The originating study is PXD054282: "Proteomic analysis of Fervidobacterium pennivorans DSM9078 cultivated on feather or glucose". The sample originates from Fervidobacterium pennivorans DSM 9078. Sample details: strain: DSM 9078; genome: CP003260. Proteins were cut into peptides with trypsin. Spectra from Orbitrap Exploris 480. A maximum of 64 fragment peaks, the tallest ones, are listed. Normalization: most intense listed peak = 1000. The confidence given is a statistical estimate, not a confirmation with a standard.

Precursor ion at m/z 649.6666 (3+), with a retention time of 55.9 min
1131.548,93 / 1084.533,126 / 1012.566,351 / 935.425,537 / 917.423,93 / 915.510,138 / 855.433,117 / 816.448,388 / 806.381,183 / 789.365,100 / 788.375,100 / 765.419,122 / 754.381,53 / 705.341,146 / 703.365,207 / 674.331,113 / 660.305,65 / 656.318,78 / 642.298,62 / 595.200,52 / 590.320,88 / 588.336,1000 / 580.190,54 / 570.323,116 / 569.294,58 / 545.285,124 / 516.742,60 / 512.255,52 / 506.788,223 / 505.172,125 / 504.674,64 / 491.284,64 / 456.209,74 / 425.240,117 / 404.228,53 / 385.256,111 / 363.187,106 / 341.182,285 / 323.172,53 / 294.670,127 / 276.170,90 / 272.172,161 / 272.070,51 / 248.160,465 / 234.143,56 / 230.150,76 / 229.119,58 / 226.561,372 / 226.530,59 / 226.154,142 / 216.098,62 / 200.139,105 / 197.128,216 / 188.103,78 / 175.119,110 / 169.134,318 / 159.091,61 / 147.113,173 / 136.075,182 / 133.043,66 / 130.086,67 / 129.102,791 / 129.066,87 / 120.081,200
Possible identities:
  AGFKWDTEPVIDPKDTK (secure)
Mods: none | Theoretical neutral mass: 1945.9785 Da | Backbone bonds with an ion: 13 of 16 | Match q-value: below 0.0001 | From protein: ABC-type dipeptide transport system, periplasmic component (Ferpe_1462, H9UDD8) | Protein positions: 402-418 | Organism: Fervidobacterium pennivorans
Ions assigned: y5+ (588.336); y1-H2O+ (129.102); b8+ (935.425); y2+ (248.160); y7+ (816.448); y9+ (1012.566); internal PV-CO (169.134); internal DPK (341.182); y9++ (506.788); internal PV (197.128); y6+ (703.365); Imm-F (120.081); b7+ (806.381); y1+ (147.113); b6+ (705.341); internal PK (226.154); y8+ (915.510); y5++ (294.670); internal PVID (425.240); y5-H2O+ (570.323); y3+ (363.187); b7-H2O+ (788.375); b7-NH3+ (789.365); b10+ (1131.548); b8-H2O+ (917.423); internal FK (276.170); b2+ (129.066); y2-H2O+ (230.150); internal DPKD (456.209); y1-NH3+ (130.086); y4+ (491.284); Imm-W (159.091); b9++ (516.742); internal ID (229.119); b4+ (404.228)